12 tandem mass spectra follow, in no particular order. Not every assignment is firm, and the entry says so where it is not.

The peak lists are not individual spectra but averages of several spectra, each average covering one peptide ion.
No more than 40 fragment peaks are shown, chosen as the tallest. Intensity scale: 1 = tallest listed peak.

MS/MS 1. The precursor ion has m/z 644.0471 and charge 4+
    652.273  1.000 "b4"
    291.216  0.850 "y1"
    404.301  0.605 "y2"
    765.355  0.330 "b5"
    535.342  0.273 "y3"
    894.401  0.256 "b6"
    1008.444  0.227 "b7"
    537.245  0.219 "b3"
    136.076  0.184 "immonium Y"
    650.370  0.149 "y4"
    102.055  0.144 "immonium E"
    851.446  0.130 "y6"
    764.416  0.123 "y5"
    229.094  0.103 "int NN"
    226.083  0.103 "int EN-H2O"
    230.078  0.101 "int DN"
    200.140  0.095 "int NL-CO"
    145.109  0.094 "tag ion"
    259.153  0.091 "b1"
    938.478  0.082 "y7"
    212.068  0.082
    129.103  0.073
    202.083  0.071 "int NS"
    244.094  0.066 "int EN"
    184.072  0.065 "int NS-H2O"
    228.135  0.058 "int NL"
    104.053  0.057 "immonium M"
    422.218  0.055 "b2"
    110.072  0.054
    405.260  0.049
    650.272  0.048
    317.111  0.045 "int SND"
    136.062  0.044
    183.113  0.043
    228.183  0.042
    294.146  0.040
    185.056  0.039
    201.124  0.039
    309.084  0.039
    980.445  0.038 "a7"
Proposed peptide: [+144.1021]-NYDDIENLGDNNNSSNDMLK[+144.1021], probability 0.99
PTMs: an iTRAQ 4-plex tag on the N-terminus and an iTRAQ 4-plex tag on K20
Calculated mass: 2572.1591 Da
Explained intensity: 90%
Bonds covered: 14 of 19

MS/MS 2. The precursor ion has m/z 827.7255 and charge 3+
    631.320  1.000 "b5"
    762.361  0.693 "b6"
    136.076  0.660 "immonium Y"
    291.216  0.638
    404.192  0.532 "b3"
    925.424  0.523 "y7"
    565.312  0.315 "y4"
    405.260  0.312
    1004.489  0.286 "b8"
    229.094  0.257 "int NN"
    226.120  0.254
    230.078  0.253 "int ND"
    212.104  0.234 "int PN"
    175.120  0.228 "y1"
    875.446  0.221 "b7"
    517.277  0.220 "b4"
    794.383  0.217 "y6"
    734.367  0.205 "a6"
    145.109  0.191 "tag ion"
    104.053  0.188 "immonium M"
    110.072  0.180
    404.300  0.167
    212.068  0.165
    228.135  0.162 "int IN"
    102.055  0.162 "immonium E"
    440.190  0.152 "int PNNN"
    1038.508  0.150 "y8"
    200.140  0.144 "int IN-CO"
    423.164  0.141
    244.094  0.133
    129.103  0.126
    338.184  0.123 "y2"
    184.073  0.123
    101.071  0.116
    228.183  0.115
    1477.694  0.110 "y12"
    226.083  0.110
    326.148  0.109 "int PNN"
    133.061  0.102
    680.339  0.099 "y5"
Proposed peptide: [+144.1021]-SGDINMIEPNNNIMNDNIYR, probability 0.99
PTMs: an iTRAQ 4-plex tag on the N-terminus
Calculated mass: 2480.1546 Da
Explained intensity: 73%
Bonds covered: 13 of 19

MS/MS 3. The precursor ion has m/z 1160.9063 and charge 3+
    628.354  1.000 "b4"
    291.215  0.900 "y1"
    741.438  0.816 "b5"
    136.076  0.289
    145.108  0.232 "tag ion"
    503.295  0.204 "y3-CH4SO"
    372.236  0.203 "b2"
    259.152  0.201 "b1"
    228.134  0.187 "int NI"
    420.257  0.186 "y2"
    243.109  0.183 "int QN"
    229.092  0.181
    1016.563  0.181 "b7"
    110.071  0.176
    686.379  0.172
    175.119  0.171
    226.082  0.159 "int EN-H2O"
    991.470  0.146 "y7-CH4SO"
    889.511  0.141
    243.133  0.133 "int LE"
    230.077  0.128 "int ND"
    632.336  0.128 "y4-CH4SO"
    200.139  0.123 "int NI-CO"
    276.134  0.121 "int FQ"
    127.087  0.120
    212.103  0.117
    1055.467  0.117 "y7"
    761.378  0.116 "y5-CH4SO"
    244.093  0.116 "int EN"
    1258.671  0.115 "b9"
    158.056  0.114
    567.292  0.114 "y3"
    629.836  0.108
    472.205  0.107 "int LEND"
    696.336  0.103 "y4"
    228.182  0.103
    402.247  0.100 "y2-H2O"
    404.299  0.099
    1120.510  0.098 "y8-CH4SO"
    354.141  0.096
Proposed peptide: [+144.1021]-NIQQIFQQNILENDVLNQETEEEM[+15.9949]EK[+144.1021], probability 0.90
PTMs: an iTRAQ 4-plex tag on the N-terminus, oxidation on M24 and an iTRAQ 4-plex tag on K26
Calculated mass: 3479.6970 Da
Explained intensity: 77%
Bonds covered: 11 of 25

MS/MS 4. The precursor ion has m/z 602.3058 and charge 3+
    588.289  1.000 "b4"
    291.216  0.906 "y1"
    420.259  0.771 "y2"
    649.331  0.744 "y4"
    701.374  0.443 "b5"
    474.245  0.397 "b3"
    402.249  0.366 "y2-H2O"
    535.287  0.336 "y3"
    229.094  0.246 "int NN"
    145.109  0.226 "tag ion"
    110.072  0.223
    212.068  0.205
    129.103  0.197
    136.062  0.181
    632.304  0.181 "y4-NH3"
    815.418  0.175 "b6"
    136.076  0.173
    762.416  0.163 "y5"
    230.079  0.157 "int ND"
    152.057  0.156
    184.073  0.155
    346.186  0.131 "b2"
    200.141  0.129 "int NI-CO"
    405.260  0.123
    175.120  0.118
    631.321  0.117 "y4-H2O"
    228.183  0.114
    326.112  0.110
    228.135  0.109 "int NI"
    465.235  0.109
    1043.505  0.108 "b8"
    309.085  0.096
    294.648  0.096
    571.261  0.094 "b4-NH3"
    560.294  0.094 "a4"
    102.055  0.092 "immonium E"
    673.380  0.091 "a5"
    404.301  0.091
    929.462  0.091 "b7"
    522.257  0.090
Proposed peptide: [+144.1021]-SNQNINNNINDEK[+144.1021], probability 0.99
PTMs: an iTRAQ 4-plex tag on the N-terminus and an iTRAQ 4-plex tag on K13
Calculated mass: 1803.8955 Da
Explained intensity: 76%
Bonds covered: 11 of 12

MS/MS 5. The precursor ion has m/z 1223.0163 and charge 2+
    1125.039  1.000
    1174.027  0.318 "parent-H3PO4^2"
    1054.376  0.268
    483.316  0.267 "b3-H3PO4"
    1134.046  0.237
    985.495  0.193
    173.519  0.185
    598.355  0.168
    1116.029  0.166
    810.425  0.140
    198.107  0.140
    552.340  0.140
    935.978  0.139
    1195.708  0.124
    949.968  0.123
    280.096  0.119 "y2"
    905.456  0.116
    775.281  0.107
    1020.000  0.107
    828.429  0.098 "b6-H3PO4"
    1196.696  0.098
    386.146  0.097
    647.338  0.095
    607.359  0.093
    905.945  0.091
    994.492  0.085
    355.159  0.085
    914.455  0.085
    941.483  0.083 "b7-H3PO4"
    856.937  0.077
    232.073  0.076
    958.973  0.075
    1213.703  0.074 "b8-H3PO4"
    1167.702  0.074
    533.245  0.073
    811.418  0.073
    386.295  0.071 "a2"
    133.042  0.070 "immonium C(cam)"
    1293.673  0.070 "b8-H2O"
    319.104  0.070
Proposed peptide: [+144.1021]-RLS[+79.9663]SEEIK[+144.1021]PAGC[+57.0215]C[+57.0215]S[+79.9663]AAC[+57.0215]T, probability 0.50; [+144.1021]-RLSS[+79.9663]EEIK[+144.1021]PAGC[+57.0215]C[+57.0215]S[+79.9663]AAC[+57.0215]T, probability 0.25; [+144.1021]-RLS[+79.9663]SEEIK[+144.1021]PAGC[+57.0215]C[+57.0215]SAAC[+57.0215]T[+79.9663], probability 0.10
These differ only in where the modification sits.

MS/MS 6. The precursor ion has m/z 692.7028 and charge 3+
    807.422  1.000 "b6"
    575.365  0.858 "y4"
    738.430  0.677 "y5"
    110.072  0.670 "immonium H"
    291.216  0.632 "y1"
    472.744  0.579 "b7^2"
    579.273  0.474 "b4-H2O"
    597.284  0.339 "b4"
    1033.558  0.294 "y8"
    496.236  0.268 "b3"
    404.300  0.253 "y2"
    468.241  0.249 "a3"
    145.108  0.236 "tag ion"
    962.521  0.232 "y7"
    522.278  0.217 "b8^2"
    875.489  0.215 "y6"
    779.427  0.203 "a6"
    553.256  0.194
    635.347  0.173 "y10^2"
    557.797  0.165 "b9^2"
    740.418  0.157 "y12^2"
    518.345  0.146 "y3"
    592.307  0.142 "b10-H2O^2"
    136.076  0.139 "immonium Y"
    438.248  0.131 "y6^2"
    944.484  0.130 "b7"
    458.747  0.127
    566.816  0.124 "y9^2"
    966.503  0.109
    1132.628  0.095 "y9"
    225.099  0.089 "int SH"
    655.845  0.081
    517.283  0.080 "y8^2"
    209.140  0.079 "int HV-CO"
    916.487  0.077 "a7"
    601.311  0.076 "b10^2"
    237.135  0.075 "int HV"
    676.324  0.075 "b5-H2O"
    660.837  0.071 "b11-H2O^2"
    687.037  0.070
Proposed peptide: [+144.1021]-MGYTPLHVASHYGNIK[+144.1021], probability 0.99
PTMs: an iTRAQ 4-plex tag on the N-terminus and an iTRAQ 4-plex tag on K16
Calculated mass: 2075.0866 Da
Explained intensity: 94%
Bonds covered: 12 of 15

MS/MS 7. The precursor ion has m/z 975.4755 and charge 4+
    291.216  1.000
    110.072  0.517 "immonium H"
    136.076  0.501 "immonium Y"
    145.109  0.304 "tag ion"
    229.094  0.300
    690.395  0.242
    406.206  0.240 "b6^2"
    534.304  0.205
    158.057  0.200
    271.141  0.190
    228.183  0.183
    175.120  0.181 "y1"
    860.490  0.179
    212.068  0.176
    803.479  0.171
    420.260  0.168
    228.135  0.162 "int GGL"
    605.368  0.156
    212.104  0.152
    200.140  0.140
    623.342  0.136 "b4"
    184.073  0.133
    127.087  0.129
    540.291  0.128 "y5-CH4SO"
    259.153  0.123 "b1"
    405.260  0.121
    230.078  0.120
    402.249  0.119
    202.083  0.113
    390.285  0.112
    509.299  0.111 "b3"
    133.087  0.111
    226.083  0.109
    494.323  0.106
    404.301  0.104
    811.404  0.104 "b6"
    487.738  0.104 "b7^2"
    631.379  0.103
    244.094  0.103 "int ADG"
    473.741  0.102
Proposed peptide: [+144.1021]-NIHNMGYVDNNNINQDDPNLADGLK[+144.1021]GGLPGM[+15.9949]QR, probability 0.60

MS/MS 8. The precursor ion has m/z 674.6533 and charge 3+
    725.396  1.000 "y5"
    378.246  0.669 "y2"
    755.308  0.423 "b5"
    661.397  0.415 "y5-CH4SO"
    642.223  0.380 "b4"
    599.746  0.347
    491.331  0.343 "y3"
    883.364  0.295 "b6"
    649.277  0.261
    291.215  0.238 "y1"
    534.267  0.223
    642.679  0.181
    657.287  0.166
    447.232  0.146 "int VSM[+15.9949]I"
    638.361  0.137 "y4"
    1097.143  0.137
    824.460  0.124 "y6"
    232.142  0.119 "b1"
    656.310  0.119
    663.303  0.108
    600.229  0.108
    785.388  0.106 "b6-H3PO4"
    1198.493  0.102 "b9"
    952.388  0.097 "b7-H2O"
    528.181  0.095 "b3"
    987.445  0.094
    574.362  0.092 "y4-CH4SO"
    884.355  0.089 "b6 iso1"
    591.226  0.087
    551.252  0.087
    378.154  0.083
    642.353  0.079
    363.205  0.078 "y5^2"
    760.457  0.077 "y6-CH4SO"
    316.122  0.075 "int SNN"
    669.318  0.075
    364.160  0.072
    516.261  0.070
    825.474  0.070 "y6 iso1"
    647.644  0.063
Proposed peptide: [+144.1021]-SS[+79.9663]ENIQSNNVSM[+15.9949]ISK[+144.1021], probability 0.90; [+144.1021]-S[+79.9663]SENIQSNNVSM[+15.9949]ISK[+144.1021], probability 0.05
These differ only in where the modification sits.
PTMs: an iTRAQ 4-plex tag on the N-terminus, phosphorylation on S2, oxidation on M12 and an iTRAQ 4-plex tag on K15
Calculated mass: 2020.9380 Da
Explained intensity: 69%
Bonds covered: 11 of 14

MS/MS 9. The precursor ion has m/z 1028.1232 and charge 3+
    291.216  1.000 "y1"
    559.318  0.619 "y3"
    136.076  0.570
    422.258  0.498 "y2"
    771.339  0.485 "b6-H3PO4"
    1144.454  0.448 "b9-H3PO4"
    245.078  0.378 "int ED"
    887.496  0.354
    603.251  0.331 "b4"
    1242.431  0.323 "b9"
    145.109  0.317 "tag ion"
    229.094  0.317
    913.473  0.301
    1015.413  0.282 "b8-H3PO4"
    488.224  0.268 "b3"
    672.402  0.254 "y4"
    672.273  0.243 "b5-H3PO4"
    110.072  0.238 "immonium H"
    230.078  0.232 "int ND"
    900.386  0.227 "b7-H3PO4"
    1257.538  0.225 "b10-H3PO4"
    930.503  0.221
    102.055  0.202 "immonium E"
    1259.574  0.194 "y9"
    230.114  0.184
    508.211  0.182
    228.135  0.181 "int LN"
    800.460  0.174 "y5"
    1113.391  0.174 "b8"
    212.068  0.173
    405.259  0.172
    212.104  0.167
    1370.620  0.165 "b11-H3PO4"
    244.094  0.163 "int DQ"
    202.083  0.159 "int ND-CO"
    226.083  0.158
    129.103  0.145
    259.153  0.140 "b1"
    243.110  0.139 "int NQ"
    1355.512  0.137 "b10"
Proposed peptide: [+144.1021]-NNDDS[+79.9663]VEDELLLNQNDDDQLHMK[+144.1021], probability 0.99
PTMs: an iTRAQ 4-plex tag on the N-terminus, phosphorylation on S5 and an iTRAQ 4-plex tag on K23
Calculated mass: 3081.3478 Da
Explained intensity: 74%
Bonds covered: 12 of 22

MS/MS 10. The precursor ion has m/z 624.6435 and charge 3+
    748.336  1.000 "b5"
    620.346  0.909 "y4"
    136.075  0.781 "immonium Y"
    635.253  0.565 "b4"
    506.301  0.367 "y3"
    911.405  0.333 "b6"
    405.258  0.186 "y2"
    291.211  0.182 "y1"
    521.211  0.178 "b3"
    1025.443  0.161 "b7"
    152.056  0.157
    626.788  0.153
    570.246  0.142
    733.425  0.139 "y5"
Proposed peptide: [+144.1021]-NM[+15.9949]DNIYNNLNTNK[+144.1021], probability 0.99
PTMs: an iTRAQ 4-plex tag on the N-terminus, oxidation on M2 and an iTRAQ 4-plex tag on K13
Calculated mass: 1870.9087 Da
Explained intensity: 91%
Bonds covered: 10 of 12

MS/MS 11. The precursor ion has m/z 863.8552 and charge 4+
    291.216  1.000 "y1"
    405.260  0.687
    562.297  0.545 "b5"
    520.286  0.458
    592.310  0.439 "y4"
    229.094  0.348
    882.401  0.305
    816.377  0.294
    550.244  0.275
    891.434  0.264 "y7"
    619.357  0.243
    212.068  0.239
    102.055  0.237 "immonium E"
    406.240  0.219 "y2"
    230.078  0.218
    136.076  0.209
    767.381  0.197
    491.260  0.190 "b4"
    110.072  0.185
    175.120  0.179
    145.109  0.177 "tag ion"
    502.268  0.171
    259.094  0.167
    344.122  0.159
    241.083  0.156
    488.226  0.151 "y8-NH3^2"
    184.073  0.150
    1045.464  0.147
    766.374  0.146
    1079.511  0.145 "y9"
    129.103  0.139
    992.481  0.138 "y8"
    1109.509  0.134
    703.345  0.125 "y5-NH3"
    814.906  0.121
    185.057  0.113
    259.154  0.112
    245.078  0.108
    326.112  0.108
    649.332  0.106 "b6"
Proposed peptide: [+144.1021]-STSAAST[+79.9663]S[+79.9663]DEISGSEGPSTESTSTGNQGEDK[+144.1021], probability 0.15; [+144.1021]-STSAASTS[+79.9663]DEIS[+79.9663]GSEGPSTESTSTGNQGEDK[+144.1021], probability 0.05; [+144.1021]-STSAASTS[+79.9663]DEISGS[+79.9663]EGPSTESTSTGNQGEDK[+144.1021], probability 0.05; [+144.1021]-STSAASTS[+79.9663]DEISGSEGPS[+79.9663]TESTSTGNQGEDK[+144.1021], probability 0.05
These differ only in where the modification sits.

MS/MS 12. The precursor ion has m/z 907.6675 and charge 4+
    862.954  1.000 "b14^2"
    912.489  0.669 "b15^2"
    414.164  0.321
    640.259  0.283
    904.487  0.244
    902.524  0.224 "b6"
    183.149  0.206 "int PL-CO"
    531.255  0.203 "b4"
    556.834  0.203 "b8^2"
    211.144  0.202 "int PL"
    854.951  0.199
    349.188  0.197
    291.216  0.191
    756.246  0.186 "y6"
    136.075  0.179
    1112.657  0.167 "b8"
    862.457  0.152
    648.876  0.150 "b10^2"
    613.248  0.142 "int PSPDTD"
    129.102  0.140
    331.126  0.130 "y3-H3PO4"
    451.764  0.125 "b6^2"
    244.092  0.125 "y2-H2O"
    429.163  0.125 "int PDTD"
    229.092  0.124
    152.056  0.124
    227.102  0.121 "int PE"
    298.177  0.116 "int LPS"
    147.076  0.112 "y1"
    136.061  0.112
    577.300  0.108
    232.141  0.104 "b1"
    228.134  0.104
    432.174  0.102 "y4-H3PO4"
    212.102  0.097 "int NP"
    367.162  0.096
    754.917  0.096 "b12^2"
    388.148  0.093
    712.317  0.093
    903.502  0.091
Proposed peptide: [+144.1021]-SPSDVK[+144.1021]PLPSPDTDVPLS[+79.9663]SVEIENPETS[+79.9663]DQ, probability 0.35; [+144.1021]-SPSDVK[+144.1021]PLPSPDTDVPLSS[+79.9663]VEIENPETS[+79.9663]DQ, probability 0.35; [+144.1021]-SPSDVK[+144.1021]PLPSPDTDVPLS[+79.9663]SVEIENPET[+79.9663]SDQ, probability 0.05; [+144.1021]-SPSDVK[+144.1021]PLPSPDTDVPLSS[+79.9663]VEIENPET[+79.9663]SDQ, probability 0.05
These differ only in where the modification sits.

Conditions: Organism of origin: Plasmodium falciparum. Method used for fragmentation: HCD.